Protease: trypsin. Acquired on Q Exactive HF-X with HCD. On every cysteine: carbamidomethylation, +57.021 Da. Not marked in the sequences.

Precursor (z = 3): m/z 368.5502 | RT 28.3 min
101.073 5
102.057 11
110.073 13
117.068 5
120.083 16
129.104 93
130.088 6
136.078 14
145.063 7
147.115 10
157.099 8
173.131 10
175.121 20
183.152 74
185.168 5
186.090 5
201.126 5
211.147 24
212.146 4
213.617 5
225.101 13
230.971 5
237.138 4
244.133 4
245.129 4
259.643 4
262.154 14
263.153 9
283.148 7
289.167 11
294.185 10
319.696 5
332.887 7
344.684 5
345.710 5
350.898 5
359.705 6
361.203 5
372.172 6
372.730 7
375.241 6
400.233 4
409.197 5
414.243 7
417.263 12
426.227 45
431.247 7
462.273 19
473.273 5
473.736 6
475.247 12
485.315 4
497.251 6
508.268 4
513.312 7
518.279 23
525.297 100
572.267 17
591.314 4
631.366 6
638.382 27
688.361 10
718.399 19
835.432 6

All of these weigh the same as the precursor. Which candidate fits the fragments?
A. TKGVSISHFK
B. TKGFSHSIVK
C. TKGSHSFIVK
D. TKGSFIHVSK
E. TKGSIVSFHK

Choose A, TKGVSISHFK. Totals of matched b and y ions: 9 for A, 1 for B, 1 for C, 1 for D and 4 for E.

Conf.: 0.99
Annotated peaks:
110.073 H immonium
120.083 F immonium
129.104 y1-H2O
130.088 y1-NH3
147.115 y1
259.643 y4^2
294.185 y2
359.705 y6^2
400.233 y7-H2O^2
431.247 y3
473.273 b5
518.279 y4
631.366 y5
718.399 y6